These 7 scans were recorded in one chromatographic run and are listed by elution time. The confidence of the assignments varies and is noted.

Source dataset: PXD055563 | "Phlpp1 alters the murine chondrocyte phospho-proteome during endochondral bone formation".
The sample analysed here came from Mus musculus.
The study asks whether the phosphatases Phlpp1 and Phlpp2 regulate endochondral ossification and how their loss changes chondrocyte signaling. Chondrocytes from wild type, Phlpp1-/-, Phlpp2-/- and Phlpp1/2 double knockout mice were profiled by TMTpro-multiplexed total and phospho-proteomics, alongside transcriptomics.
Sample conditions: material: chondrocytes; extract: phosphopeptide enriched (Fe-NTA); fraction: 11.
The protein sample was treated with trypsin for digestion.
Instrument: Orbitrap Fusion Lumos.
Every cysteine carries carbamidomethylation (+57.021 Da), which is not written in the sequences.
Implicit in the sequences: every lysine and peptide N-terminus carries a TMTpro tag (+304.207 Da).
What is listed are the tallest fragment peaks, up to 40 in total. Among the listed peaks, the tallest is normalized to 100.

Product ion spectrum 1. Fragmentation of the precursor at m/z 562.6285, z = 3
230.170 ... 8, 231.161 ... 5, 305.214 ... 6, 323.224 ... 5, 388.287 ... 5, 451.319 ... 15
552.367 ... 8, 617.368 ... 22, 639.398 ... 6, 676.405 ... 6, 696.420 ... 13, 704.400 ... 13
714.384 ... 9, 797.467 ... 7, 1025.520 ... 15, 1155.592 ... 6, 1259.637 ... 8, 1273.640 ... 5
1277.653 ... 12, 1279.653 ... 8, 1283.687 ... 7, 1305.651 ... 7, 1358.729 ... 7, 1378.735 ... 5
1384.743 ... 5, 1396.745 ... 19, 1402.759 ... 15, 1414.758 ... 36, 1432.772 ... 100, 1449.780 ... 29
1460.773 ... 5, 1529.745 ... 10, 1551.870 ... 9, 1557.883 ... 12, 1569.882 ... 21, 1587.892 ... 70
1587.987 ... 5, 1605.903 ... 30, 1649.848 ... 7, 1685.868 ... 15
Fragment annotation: 451.319 -> y1, 552.367 -> y2, 639.398 -> y3, 696.420 -> y4, 797.467 -> y5, 231.161 -> b1^2+, 617.368 -> b3-H2O, 704.400 -> b4-H2O, 1685.868 -> prec, 305.214 -> intact tag
Proposed peptides:
#1 RSSSS(+79.97)TGSTK, speculative, 35%
#2 RSS(+79.97)SSTGSTK, speculative, 20%
#3 RSSS(+79.97)STGSTK, speculative, 20%
#4 RS(+79.97)SSSTGSTK, speculative, 10%
Measured neutral mass: 1684.864 Da

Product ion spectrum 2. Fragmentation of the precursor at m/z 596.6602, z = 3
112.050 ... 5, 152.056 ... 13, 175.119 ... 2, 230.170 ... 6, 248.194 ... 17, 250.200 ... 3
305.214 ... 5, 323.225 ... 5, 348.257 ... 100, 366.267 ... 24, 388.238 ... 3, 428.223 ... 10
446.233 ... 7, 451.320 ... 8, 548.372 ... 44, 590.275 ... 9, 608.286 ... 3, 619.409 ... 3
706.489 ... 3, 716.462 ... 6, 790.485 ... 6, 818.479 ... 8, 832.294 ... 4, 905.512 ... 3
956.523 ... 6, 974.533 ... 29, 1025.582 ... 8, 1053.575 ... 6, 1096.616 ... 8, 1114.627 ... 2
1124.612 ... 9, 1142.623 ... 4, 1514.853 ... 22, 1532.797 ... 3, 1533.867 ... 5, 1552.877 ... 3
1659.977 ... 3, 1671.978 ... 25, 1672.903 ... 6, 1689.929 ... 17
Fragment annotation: 451.320 -> y1, 548.372 -> y2, 619.409 -> y3, 716.462 -> y4, 818.479 -> b6, 905.512 -> b7, 974.533 -> b8-H3PO4, 1142.623 -> b10-H3PO4, 790.485 -> a6, 305.214 -> intact tag
Proposed peptides:
#1 RGASAASS(+79.97)PAPK, firm, 98%
Theoretical neutral mass: 1786.9588 Da | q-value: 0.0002 | Protein's organism: Mus musculus | Measured neutral mass: 1786.959 Da | Order not fixed by the main ion series: R1-A6

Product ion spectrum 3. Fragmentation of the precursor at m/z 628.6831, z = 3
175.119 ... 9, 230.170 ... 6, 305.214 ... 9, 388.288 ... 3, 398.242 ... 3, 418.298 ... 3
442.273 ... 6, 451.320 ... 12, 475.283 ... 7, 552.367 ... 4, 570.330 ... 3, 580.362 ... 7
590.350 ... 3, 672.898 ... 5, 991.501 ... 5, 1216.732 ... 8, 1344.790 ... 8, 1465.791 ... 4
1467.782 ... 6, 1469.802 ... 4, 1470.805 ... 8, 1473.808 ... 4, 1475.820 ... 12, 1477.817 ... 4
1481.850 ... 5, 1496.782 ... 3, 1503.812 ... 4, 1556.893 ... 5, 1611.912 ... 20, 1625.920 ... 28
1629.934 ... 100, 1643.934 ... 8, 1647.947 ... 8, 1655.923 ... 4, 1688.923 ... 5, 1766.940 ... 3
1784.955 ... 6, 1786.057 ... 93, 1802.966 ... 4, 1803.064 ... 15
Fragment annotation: 175.119 -> y1, 442.273 -> b1, 570.330 -> b2, 1216.732 -> y8-H3PO4, 1344.790 -> y9-H3PO4, 672.898 -> y9-H3PO4^2+, 305.214 -> intact tag
Proposed peptides:
#1 HQAS(+79.97)INELKR, good, 90%
Theoretical neutral mass: 1883.0275 Da | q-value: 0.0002 | Protein's organism: Mus musculus | Measured neutral mass: 1883.027 Da | Order not fixed by the main ion series: A3-K9

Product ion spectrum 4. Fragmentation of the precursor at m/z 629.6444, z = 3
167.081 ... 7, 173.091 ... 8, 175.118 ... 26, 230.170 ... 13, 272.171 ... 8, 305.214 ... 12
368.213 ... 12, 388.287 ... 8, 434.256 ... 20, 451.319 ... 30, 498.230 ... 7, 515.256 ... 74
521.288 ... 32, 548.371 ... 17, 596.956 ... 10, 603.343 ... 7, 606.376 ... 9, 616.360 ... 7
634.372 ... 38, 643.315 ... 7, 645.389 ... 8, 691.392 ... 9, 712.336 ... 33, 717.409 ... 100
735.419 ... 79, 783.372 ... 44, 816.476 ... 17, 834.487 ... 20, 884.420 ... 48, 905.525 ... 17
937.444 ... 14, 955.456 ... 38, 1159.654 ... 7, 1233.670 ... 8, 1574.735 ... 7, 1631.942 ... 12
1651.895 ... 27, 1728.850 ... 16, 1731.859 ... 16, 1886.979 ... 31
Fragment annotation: 175.118 -> y1, 515.256 -> y5, 643.315 -> y6, 434.256 -> b1, 521.288 -> b2, 634.372 -> b3, 735.419 -> b4, 834.487 -> b5, 905.525 -> b6, 498.230 -> y5-NH3, 712.336 -> y7-H3PO4, 783.372 -> y8-H3PO4, 884.420 -> y9-H3PO4, 955.456 -> y10-H3PO4, 616.360 -> b3-H2O, 717.409 -> b4-H2O, 816.476 -> b5-H2O, 606.376 -> a3, 173.091 -> internal AT, 305.214 -> intact tag
Proposed peptides:
#1 ESLTVATAS(+79.97)QPGADR, firm, 99%
Theoretical neutral mass: 1885.9107 Da | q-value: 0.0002 | Protein's organism: Mus musculus | Measured neutral mass: 1885.911 Da | Order not fixed by the main ion series: T7-S9, P11-D14

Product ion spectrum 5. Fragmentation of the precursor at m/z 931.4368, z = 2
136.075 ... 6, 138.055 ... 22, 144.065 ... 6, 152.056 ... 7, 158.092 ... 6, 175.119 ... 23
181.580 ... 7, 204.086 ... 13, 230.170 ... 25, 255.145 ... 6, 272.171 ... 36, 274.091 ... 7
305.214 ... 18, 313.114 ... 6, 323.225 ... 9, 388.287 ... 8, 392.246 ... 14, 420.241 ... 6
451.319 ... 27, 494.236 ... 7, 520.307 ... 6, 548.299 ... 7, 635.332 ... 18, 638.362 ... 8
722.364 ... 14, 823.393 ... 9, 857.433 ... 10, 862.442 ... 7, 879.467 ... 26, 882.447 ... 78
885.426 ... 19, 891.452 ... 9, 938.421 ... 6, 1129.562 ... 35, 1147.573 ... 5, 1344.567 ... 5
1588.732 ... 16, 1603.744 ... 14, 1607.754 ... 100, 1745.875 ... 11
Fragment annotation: 175.119 -> y1, 272.171 -> y2, 392.246 -> b1, 520.307 -> b2, 635.332 -> b3, 722.364 -> b4, 885.426 -> b5, 158.092 -> y1-NH3, 255.145 -> y2-NH3, 638.362 -> y6-H3PO4, 879.467 -> y9-H3PO4, 1129.562 -> y11-H3PO4, 857.433 -> a5, 882.447 -> prec-H3PO4^2+, 136.075 -> Imm-Y, 305.214 -> intact tag
Proposed peptides:
#1 SQDSYPGSPSLS(+79.97)PR, good, 85%
#2 SQDSYPGS(+79.97)PSLSPR, speculative, 10%
#3 SQDSYPGSPS(+79.97)LSPR, speculative, 5%
Theoretical neutral mass: 1860.8580 Da | Protein's organism: Mus musculus | Measured neutral mass: 1860.859 Da | Order not fixed by the main ion series: P6-S12

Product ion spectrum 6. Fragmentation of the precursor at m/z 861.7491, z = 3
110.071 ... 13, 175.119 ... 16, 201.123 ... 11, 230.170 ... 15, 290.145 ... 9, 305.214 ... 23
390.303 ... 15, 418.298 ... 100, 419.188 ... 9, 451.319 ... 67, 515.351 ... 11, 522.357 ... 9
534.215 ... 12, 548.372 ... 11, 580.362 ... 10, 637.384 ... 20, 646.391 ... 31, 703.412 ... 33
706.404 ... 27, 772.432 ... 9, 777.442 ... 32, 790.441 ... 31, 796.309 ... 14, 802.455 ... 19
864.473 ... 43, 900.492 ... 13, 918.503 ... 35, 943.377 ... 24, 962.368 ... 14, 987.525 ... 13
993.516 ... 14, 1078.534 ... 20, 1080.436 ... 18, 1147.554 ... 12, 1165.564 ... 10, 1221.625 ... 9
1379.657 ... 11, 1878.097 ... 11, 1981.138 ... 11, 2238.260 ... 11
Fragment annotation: 451.319 -> y1, 580.362 -> y2, 637.384 -> y3, 418.298 -> b1, 515.351 -> b2, 646.391 -> b3, 703.412 -> b4, 790.441 -> b5, 918.503 -> b6, 1078.534 -> b7, 1165.564 -> b8, 1379.657 -> b10, 706.404 -> y4-H3PO4, 777.442 -> y5-H3PO4, 864.473 -> y6-H3PO4, 993.516 -> y7-H3PO4, 1221.625 -> y9-H3PO4, 772.432 -> b5-H2O, 900.492 -> b6-H2O, 1147.554 -> b8-H2O, 390.303 -> a1, 305.214 -> intact tag
Proposed peptides:
#1 LPMGSQCSVDLESAS(+79.97)GEK, firm, 98%
Theoretical neutral mass: 2582.2255 Da | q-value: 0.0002 | Protein's organism: Mus musculus | Measured neutral mass: 2582.225 Da | Order not fixed by the main ion series: V9-D10, L11-S15

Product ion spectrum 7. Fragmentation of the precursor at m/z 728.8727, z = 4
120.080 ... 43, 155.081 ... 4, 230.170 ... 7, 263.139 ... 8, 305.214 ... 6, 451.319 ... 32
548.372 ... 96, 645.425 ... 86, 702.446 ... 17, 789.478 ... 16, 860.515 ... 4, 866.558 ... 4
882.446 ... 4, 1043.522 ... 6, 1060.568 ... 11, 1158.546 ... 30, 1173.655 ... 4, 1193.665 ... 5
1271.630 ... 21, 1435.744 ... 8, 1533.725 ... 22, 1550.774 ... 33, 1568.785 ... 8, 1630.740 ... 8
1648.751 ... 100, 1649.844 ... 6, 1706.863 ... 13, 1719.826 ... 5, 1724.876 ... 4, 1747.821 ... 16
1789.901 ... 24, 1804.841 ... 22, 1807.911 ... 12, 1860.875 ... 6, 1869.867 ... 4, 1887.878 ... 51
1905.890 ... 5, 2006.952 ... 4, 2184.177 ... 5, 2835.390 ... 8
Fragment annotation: 451.319 -> y1, 548.372 -> y2, 645.425 -> y3, 702.446 -> y4, 789.478 -> y5, 860.515 -> y6, 1043.522 -> b6, 1158.546 -> b7, 1271.630 -> b8, 1533.725 -> b10, 1648.751 -> b11, 1747.821 -> b12, 1804.841 -> b13, 1905.890 -> b14, 1060.568 -> b7-H3PO4, 1173.655 -> b8-H3PO4, 1435.744 -> b10-H3PO4, 1550.774 -> b11-H3PO4, 1630.740 -> b11-H2O, 1649.844 -> b12-H3PO4, 1706.863 -> b13-H3PO4, 1807.911 -> b14-H3PO4, 1887.878 -> b14-H2O, 1719.826 -> a12, 155.081 -> internal GP, 120.080 -> Imm-F, 305.214 -> intact tag
Proposed peptides:
#1 SSRS(+79.97)QLDLFDDVGTFASGPPK, tentative, 50%
#2 SS(+79.97)RSQLDLFDDVGTFASGPPK, tentative, 45%
Protein's organism: Mus musculus | Measured neutral mass: 2911.462 Da